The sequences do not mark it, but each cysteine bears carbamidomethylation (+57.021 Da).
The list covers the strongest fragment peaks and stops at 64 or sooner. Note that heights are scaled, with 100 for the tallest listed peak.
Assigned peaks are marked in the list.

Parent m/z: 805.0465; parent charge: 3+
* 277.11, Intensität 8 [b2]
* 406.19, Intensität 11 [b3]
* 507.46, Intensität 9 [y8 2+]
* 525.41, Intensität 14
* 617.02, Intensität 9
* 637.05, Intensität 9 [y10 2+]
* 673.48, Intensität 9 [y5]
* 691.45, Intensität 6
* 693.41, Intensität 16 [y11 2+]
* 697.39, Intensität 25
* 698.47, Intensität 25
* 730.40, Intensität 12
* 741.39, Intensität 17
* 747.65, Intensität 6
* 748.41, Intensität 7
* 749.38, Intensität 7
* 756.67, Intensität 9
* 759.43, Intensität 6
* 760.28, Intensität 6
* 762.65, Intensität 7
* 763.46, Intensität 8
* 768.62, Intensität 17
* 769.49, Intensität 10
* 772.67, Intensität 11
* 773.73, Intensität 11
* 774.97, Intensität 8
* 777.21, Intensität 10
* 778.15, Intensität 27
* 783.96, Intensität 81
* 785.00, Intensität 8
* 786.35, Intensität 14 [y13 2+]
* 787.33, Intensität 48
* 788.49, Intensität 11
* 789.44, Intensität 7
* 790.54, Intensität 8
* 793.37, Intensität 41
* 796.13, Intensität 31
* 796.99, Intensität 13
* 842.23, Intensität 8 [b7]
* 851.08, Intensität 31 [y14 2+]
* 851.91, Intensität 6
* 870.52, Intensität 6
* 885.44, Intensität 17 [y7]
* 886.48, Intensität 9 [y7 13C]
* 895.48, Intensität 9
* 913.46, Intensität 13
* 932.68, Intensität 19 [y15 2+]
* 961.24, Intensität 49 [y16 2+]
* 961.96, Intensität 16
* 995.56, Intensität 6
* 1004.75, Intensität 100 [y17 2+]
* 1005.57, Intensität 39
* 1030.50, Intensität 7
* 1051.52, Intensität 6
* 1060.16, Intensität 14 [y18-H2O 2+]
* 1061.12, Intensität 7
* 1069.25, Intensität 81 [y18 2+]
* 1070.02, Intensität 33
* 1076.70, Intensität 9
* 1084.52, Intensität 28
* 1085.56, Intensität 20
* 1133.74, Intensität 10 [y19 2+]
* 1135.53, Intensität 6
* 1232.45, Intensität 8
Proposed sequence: M[+15.9949]EESGYESVLCVKPDVHVYR
Match confidence: confident, 99%
Elemental formula: C104H161N27O35S2
Calculated mass: 2412.1090 Da
Precursor mass error: +3.6 ppm
Matched intensity: 36%
Backbone bonds with an ion: 12 of 19
Neutral mass: 2412.118 Da

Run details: Sample conditions: run type: standard; material: synthetic tryptic peptide pool. The fragmentation method was CID, and the measurements were made on Orbitrap Fusion ETD. Low-resolution MS/MS; allow 0.5 m/z on fragment masses. No biological sample was used; the peptides were synthesised.